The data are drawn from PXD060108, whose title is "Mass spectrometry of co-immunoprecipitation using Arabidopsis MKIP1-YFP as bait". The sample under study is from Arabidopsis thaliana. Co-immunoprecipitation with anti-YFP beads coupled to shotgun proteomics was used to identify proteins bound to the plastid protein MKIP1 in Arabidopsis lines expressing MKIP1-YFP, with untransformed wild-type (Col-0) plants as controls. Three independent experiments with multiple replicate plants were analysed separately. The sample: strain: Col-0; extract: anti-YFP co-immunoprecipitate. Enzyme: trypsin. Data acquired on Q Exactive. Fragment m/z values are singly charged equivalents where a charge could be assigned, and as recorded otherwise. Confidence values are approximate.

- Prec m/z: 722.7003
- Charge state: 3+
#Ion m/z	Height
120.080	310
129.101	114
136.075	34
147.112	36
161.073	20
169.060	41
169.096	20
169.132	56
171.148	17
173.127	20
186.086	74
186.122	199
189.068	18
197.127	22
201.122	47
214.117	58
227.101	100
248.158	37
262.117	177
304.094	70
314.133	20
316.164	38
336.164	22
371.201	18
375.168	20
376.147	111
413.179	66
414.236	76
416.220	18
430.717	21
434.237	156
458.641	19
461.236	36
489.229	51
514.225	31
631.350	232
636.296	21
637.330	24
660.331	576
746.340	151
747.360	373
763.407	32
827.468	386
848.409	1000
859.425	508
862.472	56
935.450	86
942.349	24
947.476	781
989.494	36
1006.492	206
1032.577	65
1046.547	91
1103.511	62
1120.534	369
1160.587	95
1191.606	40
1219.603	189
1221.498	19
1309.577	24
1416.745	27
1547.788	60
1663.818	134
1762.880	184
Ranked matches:
1. GQGKPYDIFNVVTSPEWTK - near certain
Modifications: none; Molecular formula: C100H148N24O30; Precursor error: -0.1 ppm; Explained intensity: 77%; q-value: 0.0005; Precursor neutral mass: 2165.079 Da; Residues whose order the peaks leave open: G1-Q2, G3-K4, P5-Y6, P15-E16
Fragment matches: y7 848.409, y8 947.476, y5 660.331, b8 859.425, y6 747.360, b10 1120.534, immonium F 120.080, b9 1006.492, internal GK 186.122, b11 1219.603, internal FN 262.117, y3 434.237, b7 746.340, y1-H2O 129.101, internal PYD 376.147, internal PE 227.101, y10 1160.587, y9 1046.547, b2 186.086, internal PEW 413.179, b10-NH3 1103.511, internal NV 214.117, internal PYDI 489.229, internal VT 201.122, b2-NH3 169.060, a11 1191.606, b6++ 316.164, y2 248.158, y1 147.112, immonium Y 136.075, internal PEWT 514.225, internal PYDIF 636.296, internal SPE 314.133, internal VT-CO 173.127, b4 371.201